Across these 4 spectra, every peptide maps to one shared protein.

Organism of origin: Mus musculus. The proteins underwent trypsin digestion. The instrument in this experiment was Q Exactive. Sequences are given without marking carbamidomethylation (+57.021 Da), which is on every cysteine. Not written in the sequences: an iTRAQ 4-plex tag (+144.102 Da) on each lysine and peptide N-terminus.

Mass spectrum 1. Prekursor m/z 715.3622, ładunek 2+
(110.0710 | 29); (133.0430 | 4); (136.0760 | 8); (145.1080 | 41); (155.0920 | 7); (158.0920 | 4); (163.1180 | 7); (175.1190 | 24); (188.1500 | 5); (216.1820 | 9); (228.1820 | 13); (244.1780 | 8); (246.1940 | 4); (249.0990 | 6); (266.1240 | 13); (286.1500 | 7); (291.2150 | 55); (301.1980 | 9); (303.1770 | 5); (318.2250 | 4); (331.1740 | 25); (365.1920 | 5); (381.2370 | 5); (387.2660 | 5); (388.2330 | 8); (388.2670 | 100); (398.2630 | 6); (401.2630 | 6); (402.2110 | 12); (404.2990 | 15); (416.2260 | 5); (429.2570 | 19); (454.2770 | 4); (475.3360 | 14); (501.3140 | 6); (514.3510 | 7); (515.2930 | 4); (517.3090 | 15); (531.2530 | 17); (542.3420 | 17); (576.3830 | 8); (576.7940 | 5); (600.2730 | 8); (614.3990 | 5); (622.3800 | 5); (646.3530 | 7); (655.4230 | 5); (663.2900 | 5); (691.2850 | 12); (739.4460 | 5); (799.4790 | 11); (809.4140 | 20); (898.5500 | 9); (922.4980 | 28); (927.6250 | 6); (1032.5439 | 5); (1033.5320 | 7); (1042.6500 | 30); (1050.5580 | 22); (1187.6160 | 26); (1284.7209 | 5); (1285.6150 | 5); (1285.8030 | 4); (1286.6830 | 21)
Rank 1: ADAECYTALK (near certain)
Assigned peaks: 133.0430 = imm. C(cam) | 136.0760 = imm. Y | 145.1080 = tag ion | 188.1500 = a1 | 291.2150 = y1 | 303.1770 = a2 | 331.1740 = b2 | 402.2110 = b3 | 404.2990 = y2 | 475.3360 = y3 | 531.2530 = b4 | 576.3830 = y4 | 663.2900 = a5 | 691.2850 = b5 | 739.4460 = y5

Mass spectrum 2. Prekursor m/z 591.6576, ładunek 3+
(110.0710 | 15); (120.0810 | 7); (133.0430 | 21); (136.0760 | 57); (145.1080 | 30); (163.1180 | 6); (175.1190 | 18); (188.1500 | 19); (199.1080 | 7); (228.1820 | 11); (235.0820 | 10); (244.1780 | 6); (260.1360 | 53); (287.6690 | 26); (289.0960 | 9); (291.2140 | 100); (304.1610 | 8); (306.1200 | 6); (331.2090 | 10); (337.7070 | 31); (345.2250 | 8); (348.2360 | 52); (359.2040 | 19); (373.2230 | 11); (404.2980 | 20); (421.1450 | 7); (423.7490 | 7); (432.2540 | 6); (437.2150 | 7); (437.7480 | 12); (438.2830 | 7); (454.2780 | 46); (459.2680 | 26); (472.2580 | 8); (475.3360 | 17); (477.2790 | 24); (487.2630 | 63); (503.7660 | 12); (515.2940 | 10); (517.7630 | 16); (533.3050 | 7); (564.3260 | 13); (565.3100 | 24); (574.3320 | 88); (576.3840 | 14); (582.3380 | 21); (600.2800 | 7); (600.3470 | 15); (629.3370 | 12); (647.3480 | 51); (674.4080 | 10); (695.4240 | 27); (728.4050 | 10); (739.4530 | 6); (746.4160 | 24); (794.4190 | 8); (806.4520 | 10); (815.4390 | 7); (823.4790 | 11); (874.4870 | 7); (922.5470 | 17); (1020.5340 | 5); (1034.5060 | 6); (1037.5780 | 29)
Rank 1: AKADAECYTALK (near certain)
Assigned peaks: 133.0430 = imm. C(cam) | 136.0760 = imm. Y | 145.1080 = tag ion | 188.1500 = a1 | 291.2140 = y1 | 337.7070 = b4^2+ | 373.2230 = b5^2+ | 404.2980 = y2 | 437.7480 = b6^2+ | 459.2680 = KAD internal | 475.3360 = y3 | 517.7630 = b7^2+ | 576.3840 = y4 | 674.4080 = b4 | 739.4530 = y5 | 874.4870 = b6

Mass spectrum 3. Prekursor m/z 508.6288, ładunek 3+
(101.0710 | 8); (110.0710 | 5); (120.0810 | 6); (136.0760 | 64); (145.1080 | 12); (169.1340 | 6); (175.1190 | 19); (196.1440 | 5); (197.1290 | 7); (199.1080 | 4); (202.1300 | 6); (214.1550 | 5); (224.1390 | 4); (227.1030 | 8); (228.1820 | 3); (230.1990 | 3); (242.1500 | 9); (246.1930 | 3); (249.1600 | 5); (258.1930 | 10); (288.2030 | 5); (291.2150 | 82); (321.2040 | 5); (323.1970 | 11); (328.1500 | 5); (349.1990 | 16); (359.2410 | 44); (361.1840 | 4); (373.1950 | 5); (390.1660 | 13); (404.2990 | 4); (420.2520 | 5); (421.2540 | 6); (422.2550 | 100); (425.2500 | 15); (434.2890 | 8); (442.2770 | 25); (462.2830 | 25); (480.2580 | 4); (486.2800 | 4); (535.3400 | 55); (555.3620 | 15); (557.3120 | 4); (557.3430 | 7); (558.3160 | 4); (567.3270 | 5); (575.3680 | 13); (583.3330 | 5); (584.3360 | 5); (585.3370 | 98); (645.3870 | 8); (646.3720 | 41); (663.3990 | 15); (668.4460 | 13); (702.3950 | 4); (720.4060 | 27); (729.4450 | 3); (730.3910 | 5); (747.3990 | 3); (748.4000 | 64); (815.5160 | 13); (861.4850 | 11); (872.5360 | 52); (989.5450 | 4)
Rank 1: LTPEYLQLMK (near certain)
Assigned peaks: 101.0710 = imm. Q | 136.0760 = imm. Y | 145.1080 = tag ion | 199.1080 = TP internal | 214.1550 = LQ-CO internal | 227.1030 = PE internal | 230.1990 = a1 | 242.1500 = LQ internal | 258.1930 = b1 | 291.2150 = y1 | 328.1500 = TPE internal | 359.2410 = b2 | 390.1660 = PEY internal | 422.2550 = y2 | 535.3400 = y3 | 557.3430 = a4 | 567.3270 = b4-H2O | 585.3370 = b4 | 645.3870 = y4-H2O | 646.3720 = y4-NH3 | 663.3990 = y4 | 720.4060 = a5 | 730.3910 = b5-H2O | 748.4000 = b5 | 861.4850 = b6 | 989.5450 = b7

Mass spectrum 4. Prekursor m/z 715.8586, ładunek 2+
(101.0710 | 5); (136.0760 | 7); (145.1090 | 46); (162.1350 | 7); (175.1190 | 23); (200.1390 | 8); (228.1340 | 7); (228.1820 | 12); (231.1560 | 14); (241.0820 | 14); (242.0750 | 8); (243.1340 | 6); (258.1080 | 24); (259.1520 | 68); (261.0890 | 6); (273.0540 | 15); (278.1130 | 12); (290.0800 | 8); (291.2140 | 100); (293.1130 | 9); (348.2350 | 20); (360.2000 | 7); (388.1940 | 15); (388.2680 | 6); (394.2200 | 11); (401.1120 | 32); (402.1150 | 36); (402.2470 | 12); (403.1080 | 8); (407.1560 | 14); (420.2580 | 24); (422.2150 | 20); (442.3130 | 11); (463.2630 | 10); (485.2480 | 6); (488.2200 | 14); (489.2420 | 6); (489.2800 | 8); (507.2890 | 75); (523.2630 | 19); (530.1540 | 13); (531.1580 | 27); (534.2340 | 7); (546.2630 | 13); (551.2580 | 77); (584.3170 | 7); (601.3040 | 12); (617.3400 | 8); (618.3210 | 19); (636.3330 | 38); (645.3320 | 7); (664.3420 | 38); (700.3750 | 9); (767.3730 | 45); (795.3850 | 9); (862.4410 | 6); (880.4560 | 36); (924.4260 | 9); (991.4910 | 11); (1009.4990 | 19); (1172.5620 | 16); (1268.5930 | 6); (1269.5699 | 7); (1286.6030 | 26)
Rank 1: NYELMESEK (near certain)
Assigned peaks: 136.0760 = imm. Y | 145.1090 = tag ion | 231.1560 = a1 | 243.1340 = EL internal | 259.1520 = b1 | 261.0890 = ME internal | 291.2140 = y1 | 293.1130 = YE internal | 394.2200 = a2 | 402.2470 = y2-H2O | 420.2580 = y2 | 422.2150 = b2 | 489.2800 = y3-H2O | 507.2890 = y3 | 523.2630 = a3 | 534.2340 = b3-NH3 | 551.2580 = b3 | 618.3210 = y4-H2O | 636.3330 = y4 | 664.3420 = b4 | 767.3730 = y5 | 795.3850 = b5 | 862.4410 = y6-H2O | 880.4560 = y6 | 924.4260 = b6 | 991.4910 = y7-H2O | 1009.4990 = y7 | 1172.5620 = y8

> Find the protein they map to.
Erlin-2 (Erlin2, Q8BFZ9).

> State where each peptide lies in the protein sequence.
NYELMESEK (182-190), AKADAECYTALK (256-267), ADAECYTALK (258-267), LTPEYLQLMK (276-285).

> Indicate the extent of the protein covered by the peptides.
They cover 31 of 340 residues (9%).